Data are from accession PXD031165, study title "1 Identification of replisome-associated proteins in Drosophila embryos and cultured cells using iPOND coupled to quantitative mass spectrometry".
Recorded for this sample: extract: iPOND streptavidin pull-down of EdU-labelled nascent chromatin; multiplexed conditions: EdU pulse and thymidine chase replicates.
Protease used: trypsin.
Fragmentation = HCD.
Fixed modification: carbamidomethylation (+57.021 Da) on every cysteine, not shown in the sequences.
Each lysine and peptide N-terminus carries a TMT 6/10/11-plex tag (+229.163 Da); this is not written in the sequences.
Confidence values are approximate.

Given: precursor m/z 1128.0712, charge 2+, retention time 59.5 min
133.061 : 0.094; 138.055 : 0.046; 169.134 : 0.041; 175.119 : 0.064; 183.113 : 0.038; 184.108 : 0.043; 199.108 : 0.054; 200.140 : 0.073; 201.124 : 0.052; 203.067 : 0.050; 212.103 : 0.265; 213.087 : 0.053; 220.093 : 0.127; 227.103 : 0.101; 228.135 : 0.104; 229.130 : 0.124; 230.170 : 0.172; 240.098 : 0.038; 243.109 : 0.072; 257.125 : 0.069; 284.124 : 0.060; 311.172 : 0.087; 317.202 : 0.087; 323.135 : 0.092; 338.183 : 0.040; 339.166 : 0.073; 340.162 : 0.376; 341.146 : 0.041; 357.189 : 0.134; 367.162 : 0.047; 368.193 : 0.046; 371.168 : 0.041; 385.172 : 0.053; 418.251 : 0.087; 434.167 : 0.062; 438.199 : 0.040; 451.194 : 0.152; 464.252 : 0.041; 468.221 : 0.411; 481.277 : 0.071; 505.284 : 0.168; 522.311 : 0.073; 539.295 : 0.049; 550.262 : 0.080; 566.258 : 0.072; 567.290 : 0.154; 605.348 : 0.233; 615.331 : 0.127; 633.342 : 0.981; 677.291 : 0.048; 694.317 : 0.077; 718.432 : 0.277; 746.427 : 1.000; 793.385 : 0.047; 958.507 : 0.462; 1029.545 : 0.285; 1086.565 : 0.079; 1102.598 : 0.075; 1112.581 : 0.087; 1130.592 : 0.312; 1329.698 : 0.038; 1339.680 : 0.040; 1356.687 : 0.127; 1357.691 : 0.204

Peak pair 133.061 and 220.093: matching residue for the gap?
A residue mass of 87.032, that of serine (S), matches the observed gap of 87.032.

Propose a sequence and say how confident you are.
STSQLPDATPEPNQQVLSN (prob. 99%)

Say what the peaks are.
y1 133.061, y2 220.093, b1 317.202, b2 418.251, b3 505.284, b4 633.342, b5 746.427, b7 958.507, b8 1029.545, b9 1130.592, b11 1356.687, y2-NH3 203.067, b4-H2O 615.331, b9-H2O 1112.581, a4 605.348, a5 718.432, a9 1102.598, internal-LS-H2O 183.113, internal-PN-CO 184.108, internal-TP 199.108, internal-QV-CO 200.140, internal-LS 201.124, internal-PN 212.103, internal-PD 213.087, internal-PE 227.103, internal-QV 228.135, internal-QQ-CO 229.130, internal-NQ 243.109, internal-QQ 257.125, internal-PDA 284.124, internal-EPN-H2O 323.135, internal-PNQ 340.162, internal-EPN 341.146, internal-NQQ 371.168, internal-PDAT 385.172, internal-PEPN 438.199, internal-PNQQ 468.221, internal-PEPNQ 566.258, internal-PNQQV 567.290, internal-PEPNQQ 694.317, intact tag 230.170, b11 isotope 1357.691

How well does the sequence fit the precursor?
Calculated m/z 1128.0713 implies an error of -0.1 ppm.

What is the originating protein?
Small ribosomal subunit protein mS26 (mRpS26, Q9VVN2), residues 207 to 225.

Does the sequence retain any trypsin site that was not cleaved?
It has none.